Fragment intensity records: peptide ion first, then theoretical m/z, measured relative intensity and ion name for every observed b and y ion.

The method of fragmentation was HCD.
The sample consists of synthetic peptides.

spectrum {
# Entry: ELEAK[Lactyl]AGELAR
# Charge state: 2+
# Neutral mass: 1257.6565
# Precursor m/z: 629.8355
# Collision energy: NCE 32
175.119=100 (y1)
243.134=35 (b2)
246.156=8 (y2)
359.240=6 (y3)
372.177=16 (b3)
386.198=5 (b7(2+))
408.732=13 (y7(2+))
545.304=37 (y5)
565.314=8 (y10(2+))
616.341=64 (y6)
771.388=1 (b7)
816.457=26 (y7)
887.495=13 (y8)
1016.537=21 (y9)
}

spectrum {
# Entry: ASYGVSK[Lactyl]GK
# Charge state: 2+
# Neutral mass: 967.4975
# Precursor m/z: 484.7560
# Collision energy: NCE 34
147.113=2 (y1)
159.076=11 (b2)
204.134=13 (y2)
246.145=1 (y4(2+))
295.679=1 (y5(2+))
322.140=1 (b3)
324.190=1 (y6(2+))
379.161=4 (b4)
404.250=18 (y3)
405.721=5 (y7(2+))
478.230=1 (b5)
491.282=59 (y4)
565.262=1 (b6)
590.351=23 (y5)
647.372=100 (y6)
765.378=1 (b7)
810.436=27 (y7)
897.468=7 (y8)
}

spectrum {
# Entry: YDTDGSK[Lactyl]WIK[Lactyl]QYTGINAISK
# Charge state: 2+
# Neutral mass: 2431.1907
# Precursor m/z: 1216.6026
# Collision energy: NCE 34
147.113=31 (y1)
234.145=100 (y2)
279.098=38 (b2)
347.229=44 (y3)
380.145=11 (b3)
418.266=39 (y4)
495.172=8 (b4)
532.309=99 (y5)
552.194=8 (b5)
639.226=11 (b6)
645.393=15 (y6)
702.414=64 (y7)
803.462=74 (y8)
839.342=16 (b7)
966.525=72 (y9)
1025.421=19 (b8)
1077.557=26 (y18(2+))
1094.584=39 (y10)
1138.505=18 (b9)
1294.700=75 (y11)
1407.784=38 (y12)
1593.864=30 (y13)
}

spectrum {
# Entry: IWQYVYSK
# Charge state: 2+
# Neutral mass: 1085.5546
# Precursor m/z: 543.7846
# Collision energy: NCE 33
147.113=31 (y1)
234.145=48 (y2)
300.171=43 (b2)
397.208=100 (y3)
428.229=11 (b3)
487.243=3 (y7(2+))
496.277=46 (y4)
659.340=67 (y5)
787.398=91 (y6)
973.478=59 (y7)
}

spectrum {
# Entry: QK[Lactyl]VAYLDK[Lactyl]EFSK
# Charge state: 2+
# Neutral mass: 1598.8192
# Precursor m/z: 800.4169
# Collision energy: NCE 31
147.113=40 (y1)
234.145=42 (y2)
329.182=100 (b2)
381.213=43 (y3)
428.250=30 (b3)
510.256=21 (y4)
586.795=1 (y9(2+))
636.330=7 (y10(2+))
710.372=32 (y5)
825.399=36 (y6)
890.462=8 (b7)
938.483=61 (y7)
1090.578=1 (b8)
1101.546=40 (y8)
1172.583=84 (y9)
1271.652=50 (y10)
1471.768=6 (y11)
}

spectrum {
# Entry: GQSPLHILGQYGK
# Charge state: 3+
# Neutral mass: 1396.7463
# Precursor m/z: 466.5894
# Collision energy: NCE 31
147.113=64 (y1)
186.087=72 (b2)
204.134=34 (y2)
273.119=11 (b3)
310.661=5 (b6(2+))
333.184=14 (y6(2+))
367.198=49 (y3)
367.203=49 (b7(2+))
458.256=100 (y8(2+))
514.798=13 (y9(2+))
516.285=4 (b10(2+))
552.278=74 (y5)
563.324=22 (y10(2+))
606.840=86 (y11(2+))
620.315=9 (b6)
626.328=14 (b12(2+))
665.362=52 (y6)
733.399=2 (b7)
778.446=39 (y7)
915.505=26 (y8)
1028.589=9 (y9)
}

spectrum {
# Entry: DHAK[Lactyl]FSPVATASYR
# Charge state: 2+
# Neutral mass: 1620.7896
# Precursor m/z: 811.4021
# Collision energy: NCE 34
175.119=19 (y1)
253.093=100 (b2)
324.130=61 (b3)
338.182=2 (y2)
425.214=3 (y3)
496.251=14 (y4)
524.246=31 (b4)
597.299=4 (y5)
671.315=11 (b5)
753.889=4 (y13(2+))
758.347=4 (b6)
767.405=2 (y7)
864.457=41 (y8)
951.489=51 (y9)
1098.558=72 (y10)
1298.674=42 (y11)
1369.711=44 (y12)
}

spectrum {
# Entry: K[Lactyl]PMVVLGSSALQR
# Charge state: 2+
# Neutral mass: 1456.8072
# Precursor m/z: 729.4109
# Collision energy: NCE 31
175.119=100 (y1)
298.176=23 (b2)
303.178=14 (y2)
416.262=8 (y3)
429.217=54 (b3)
528.285=34 (b4)
574.331=5 (y5)
627.353=18 (b5)
629.353=11 (y12(2+))
718.384=43 (y7)
740.438=9 (b6)
831.468=76 (y8)
930.537=79 (y9)
971.523=3 (b9)
1029.605=42 (y10)
1160.646=22 (y11)
1257.698=5 (y12)
1283.703=3 (b12)
}

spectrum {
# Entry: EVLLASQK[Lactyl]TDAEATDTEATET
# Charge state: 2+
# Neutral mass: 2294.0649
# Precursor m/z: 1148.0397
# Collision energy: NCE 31
120.066=18 (y1)
229.118=98 (b2)
249.108=31 (y2)
342.202=100 (b3)
350.156=48 (y3)
421.193=7 (y4)
455.286=39 (b4)
526.324=32 (b5)
613.356=16 (b6)
651.283=4 (y6)
714.864=12 (b13(2+))
741.414=13 (b7)
867.358=13 (y8)
941.530=63 (b8)
1042.578=25 (b9)
1088.511=27 (b20(2+))
1138.475=3 (y11)
1157.605=3 (b10)
1357.685=4 (b12)
1428.722=10 (b13)
1644.796=6 (b15)
1745.844=10 (b16)
}

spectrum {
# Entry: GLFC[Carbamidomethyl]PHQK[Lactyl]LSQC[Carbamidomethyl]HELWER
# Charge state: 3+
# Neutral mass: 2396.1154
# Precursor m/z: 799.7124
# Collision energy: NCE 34
171.113=28 (b2)
175.119=100 (y1)
304.162=12 (y2)
318.181=32 (b3)
435.217=12 (y6(2+))
490.241=33 (y3)
603.325=45 (y4)
732.367=45 (y5)
869.426=53 (y6)
}

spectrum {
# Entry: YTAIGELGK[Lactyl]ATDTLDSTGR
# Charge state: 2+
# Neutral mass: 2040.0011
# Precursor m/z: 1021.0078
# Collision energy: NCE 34
175.119=80 (y1)
232.140=7 (y2)
265.118=18 (b2)
333.188=9 (y3)
336.155=30 (b3)
420.220=63 (y4)
535.247=15 (y5)
749.379=45 (y7)
864.406=15 (y8)
965.453=54 (y9)
1036.491=93 (y10)
1236.607=29 (y11)
1293.628=100 (y12)
1406.712=52 (y13)
1535.755=11 (y14)
1592.776=61 (y15)
}

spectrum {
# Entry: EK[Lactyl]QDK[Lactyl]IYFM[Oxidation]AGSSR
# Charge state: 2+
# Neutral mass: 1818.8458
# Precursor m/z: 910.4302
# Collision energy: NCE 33
175.119=9 (y1)
262.151=7 (y2)
330.166=27 (b2)
349.183=7 (y3)
406.204=24 (y4)
458.225=7 (b3)
477.242=30 (y5)
573.251=6 (b4)
624.277=24 (y6)
672.313=1 (b9(2+))
745.851=1 (y12(2+))
771.345=43 (y7)
773.368=7 (b5)
845.909=1 (y13(2+))
886.452=3 (b6)
934.409=100 (y8)
1047.493=43 (y9)
1049.515=1 (b7)
1247.609=18 (y10)
1362.636=27 (y11)
1490.694=19 (y12)
}

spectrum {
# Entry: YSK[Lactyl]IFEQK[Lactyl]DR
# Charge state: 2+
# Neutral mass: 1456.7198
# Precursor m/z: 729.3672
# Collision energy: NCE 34
175.119=23 (y1)
251.103=2 (b2)
290.146=4 (y2)
451.219=18 (b3)
490.262=8 (y3)
564.303=2 (b4)
604.320=1 (y8(2+))
618.321=17 (y4)
711.371=1 (b5)
747.363=23 (y5)
894.432=100 (y6)
1007.516=55 (y7)
1207.632=14 (y8)
1294.664=8 (y9)
}